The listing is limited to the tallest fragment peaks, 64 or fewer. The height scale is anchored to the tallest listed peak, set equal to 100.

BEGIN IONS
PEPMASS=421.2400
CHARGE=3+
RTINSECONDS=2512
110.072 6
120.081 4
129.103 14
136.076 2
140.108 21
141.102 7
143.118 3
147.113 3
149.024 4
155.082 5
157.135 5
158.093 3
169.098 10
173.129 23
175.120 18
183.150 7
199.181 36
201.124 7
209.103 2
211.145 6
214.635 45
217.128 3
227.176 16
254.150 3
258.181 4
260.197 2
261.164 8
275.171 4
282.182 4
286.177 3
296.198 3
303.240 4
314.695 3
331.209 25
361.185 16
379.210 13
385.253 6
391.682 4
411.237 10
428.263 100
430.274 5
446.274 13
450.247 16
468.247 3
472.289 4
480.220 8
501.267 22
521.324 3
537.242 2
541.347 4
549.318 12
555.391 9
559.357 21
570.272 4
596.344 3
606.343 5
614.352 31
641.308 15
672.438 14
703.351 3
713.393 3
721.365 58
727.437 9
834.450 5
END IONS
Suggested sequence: K(prop)GHAVGDIPGVR - moderate
Precursor neutral mass: 1260.698 Da
Peak assignments:
110.072  immonium H
155.082  int. PG
157.135  a1
158.093  y1-NH3
175.120  y1
183.150  int. IP-CO
209.103  int. HA
211.145  int. IP
214.635  y4++
254.150  int. PGV
331.209  y3
361.185  b7++
379.210  b3
411.237  y4-NH3
428.263  y4
450.247  b4
521.324  a5
541.347  y5
549.318  b5
606.343  b6
703.351  b7-H2O
713.393  y7
721.365  b7
834.450  b8

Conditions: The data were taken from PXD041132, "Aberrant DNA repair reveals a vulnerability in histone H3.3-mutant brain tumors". Species of origin: Homo sapiens. The sample: strain: U2OS; material: cells (histone gel bands from total extract). The digesting enzyme was trypsin. Peptides were fragmented with HCD and the spectra were recorded on Q Exactive HF.